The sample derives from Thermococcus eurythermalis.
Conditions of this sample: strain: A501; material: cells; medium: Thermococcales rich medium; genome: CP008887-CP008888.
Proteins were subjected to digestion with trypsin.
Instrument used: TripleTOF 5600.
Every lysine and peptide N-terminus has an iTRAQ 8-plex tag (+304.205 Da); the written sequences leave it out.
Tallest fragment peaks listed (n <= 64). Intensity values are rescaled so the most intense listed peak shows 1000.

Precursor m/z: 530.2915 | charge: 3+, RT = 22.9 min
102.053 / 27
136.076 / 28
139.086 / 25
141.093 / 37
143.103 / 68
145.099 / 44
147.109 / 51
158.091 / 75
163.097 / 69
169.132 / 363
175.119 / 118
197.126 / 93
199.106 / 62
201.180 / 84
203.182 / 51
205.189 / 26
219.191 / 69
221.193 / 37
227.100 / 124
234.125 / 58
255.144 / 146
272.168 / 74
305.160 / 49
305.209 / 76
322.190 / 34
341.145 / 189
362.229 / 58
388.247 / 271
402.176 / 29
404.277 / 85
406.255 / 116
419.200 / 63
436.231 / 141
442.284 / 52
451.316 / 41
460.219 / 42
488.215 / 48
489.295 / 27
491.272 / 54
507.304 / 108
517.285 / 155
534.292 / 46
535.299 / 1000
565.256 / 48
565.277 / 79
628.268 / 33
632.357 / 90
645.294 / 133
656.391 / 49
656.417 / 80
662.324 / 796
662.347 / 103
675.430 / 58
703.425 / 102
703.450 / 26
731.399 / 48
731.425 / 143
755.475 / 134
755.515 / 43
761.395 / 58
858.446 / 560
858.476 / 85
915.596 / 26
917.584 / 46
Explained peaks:
175.119  y1
322.190  y2
436.231  y3
565.277  y4
662.324  y5
761.395  y6
858.446  y7
406.255  b1
535.299  b2
632.357  b3
731.425  b4
158.091  y1-NH3
305.160  y2-NH3
419.200  y3-NH3
645.294  y5-NH3
517.285  b2-H2O
507.304  a2
703.425  a4
341.145  PEN internal
488.215  PENF internal
Plausible peptides:
* TEPVPVPENFR | near certain, 99%
Modifications: only the fixed ones
Calculated mass: 1587.8564 Da
Intensity explained: 57%
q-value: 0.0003
Protein: NADH-plastoquinone oxidoreductase subunit (TEU_02020, A0A097QRV7)
Protein's organism: Thermococcus eurythermalis